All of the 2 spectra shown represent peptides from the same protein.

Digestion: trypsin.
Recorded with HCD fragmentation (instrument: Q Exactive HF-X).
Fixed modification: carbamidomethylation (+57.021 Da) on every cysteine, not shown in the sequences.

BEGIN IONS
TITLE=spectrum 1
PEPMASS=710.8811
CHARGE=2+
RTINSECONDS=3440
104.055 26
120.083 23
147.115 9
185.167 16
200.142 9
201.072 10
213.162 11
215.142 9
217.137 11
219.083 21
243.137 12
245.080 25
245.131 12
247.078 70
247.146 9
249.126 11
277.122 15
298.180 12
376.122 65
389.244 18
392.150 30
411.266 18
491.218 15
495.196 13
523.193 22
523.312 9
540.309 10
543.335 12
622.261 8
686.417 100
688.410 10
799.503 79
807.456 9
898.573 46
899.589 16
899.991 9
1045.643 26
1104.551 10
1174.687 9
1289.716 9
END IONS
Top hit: MDEFVLPTVIEK
Est. probability: 0.99
Peak annotations: 147.115 (y1), 389.244 (y3), 686.417 (y6), 799.503 (y7), 898.573 (y8), 1045.643 (y9), 1174.687 (y10), 1289.716 (y11), 247.078 (b2), 376.122 (b3), 523.193 (b4), 622.261 (b5), 219.083 (a2), 495.196 (a4), 185.167 (internal-VL-CO), 213.162 (internal-VL), 215.142 (internal-IE-CO), 243.137 (internal-IE), 245.080 (internal-DE), 247.146 (internal-FV), 249.126 (internal-EF-CO), 277.122 (internal-EF), 298.180 (internal-PTV), 392.150 (internal-DEF), 411.266 (internal-VLPT), 491.218 (internal-DEFV), 540.309 (internal-PTVIE), 104.055 (imm(M)), 120.083 (imm(F))

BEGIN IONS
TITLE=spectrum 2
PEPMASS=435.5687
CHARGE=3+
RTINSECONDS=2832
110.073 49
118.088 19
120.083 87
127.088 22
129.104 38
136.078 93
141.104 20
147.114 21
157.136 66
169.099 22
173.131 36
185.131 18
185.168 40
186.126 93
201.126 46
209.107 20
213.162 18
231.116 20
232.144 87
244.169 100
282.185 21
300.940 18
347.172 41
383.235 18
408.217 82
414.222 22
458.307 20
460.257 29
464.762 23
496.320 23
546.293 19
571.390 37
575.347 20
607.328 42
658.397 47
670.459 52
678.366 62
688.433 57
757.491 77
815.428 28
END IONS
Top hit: NVYIHAFLDGR
Est. probability: 0.99
Peak annotations: 232.144 (y2), 347.172 (y3), 460.257 (y4), 607.328 (y5), 678.366 (y6), 815.428 (y7), 408.217 (y7^2+), 464.762 (y8^2+), 546.293 (y9^2+), 414.222 (b7-H2O^2+), 186.126 (a2), 209.107 (internal-HA), 110.073 (imm(H)), 120.083 (imm(F)), 136.078 (imm(Y))
Likely co-fragmented peptide: ISVITIPK (2+, m/z 435.79): 147.114 (y1), 201.126 (b2), 244.169 (y2), 458.307 (y4), 571.390 (y5), 670.459 (y6), 757.491 (y7)

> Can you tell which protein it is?
2,3-bisphosphoglycerate-independent phosphoglycerate mutase (gpmI, A0AAW9K1F3, Carnobacterium maltaromaticum).

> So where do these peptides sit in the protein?
NVYIHAFLDGR (143-153), MDEFVLPTVIEK (229-240).

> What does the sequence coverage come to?
They account for 23 of the protein's 509 residues (5%).